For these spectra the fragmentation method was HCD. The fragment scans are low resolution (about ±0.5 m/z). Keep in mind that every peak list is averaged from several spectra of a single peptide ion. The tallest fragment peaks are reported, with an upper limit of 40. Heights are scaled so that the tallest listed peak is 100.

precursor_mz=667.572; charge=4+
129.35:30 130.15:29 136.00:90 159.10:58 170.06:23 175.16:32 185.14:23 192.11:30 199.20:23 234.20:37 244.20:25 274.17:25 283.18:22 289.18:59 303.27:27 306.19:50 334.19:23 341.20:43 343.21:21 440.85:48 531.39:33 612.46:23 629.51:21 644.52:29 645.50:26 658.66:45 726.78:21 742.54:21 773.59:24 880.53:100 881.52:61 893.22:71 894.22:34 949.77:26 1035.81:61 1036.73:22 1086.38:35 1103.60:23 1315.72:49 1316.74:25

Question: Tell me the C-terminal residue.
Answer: K, lysine.

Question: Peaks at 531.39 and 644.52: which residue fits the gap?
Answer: The separation is 113.13, consistent with leucine or isoleucine (L/I) at residue mass 113.08.

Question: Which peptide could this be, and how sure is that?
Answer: WFYTGDIGQFHPDGC(cam)LEIIDRK
Confidence in the match: 0.99

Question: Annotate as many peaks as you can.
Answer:
immonium Y	136.00
immonium W	159.10
y2	303.27
a2	306.19
b2	334.19
y4	531.39
y5	644.52
y11²⁺	658.66
y12²⁺	726.78
y6	773.59
y15²⁺	893.22
y16²⁺	949.77
y18²⁺	1035.81
y19²⁺	1086.38
y9	1103.60
y11	1315.72
y11 iso1	1316.74

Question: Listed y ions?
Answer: y2, y4, y5, y6, y9, y11, y12, y15, y16, y18 and y19.

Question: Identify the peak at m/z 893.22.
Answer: Ion y15²⁺ is the peak at m/z 893.22: the last 15 residues (GQFHPDGCLEIIDRK), charge 2+.